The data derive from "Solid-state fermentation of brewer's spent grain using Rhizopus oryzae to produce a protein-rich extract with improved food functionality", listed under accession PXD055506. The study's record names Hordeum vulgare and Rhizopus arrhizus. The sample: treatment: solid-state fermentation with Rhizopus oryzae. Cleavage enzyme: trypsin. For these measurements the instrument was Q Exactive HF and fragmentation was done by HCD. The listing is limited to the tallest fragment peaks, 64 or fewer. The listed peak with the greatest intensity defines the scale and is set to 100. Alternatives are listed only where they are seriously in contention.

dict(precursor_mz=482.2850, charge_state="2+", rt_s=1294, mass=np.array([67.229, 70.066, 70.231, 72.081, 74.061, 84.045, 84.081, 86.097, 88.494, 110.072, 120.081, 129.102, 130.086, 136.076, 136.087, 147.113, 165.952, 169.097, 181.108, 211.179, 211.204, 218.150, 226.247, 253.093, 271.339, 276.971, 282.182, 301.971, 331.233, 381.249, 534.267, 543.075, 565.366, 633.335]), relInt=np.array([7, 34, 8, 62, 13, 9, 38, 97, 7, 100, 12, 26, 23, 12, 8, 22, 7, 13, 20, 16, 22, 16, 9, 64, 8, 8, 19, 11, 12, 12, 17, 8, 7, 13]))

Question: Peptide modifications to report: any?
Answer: None.

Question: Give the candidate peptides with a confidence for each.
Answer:
* HDPAIVLAK	98%

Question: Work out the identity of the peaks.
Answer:
110.07,imm H
86.10,imm L/I
253.09,b(2)+
72.08,imm V
84.08,imm K-NH3
70.07,imm P
129.10,y(1)-H2O+
130.09,y(1)-NH3+
147.11,y(1)+
282.18,int(PAI)
534.27,b(5)+
218.15,y(2)+
633.34,b(6)+
169.10,int(PA)
331.23,y(3)+
381.25,int(PAIV)
565.37,int(PAIVLA)